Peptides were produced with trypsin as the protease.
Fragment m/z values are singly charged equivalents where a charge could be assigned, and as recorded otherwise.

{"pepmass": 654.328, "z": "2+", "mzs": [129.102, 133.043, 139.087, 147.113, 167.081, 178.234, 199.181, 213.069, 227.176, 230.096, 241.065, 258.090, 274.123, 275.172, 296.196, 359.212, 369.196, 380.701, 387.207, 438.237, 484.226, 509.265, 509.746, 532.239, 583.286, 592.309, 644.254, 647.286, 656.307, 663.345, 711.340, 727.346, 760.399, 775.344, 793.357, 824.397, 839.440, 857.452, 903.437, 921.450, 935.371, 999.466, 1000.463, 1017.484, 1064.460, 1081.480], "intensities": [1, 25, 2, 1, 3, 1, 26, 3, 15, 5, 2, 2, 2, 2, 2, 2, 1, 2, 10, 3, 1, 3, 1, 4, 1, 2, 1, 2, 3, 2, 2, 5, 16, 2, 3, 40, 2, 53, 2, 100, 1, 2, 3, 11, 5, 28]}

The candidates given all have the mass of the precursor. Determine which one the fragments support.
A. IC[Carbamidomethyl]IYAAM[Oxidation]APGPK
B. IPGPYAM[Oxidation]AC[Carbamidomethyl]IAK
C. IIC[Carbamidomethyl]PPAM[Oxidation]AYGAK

Answer C: IIC[Carbamidomethyl]PPAM[Oxidation]AYGAK. Counting the matched b and y ions gives 4 for A, 1 for B and 11 for C.

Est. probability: 0.99
Assigned peaks: 147.113 -> y1; 275.172 -> y3; 438.237 -> y4; 509.265 -> y5; 656.307 -> y6; 727.346 -> y7; 824.397 -> y8; 921.450 -> y9; 1081.480 -> y10; 227.176 -> b2; 387.207 -> b3; 129.102 -> y1-H2O; 592.309 -> y6-CH4SO; 663.345 -> y7-CH4SO; 760.399 -> y8-CH4SO; 857.452 -> y9-CH4SO; 1017.484 -> y10-CH4SO; 1064.460 -> y10-NH3; 369.196 -> b3-H2O; 199.181 -> a2; 359.212 -> a3; 230.096 -> internal C[Carbamidomethyl]P-CO; 258.090 -> internal C[Carbamidomethyl]P; 274.123 -> internal IC[Carbamidomethyl]; 484.226 -> internal PPAM[Oxidation]A; 647.286 -> internal PPAM[Oxidation]AY; 133.043 -> imm C(cam)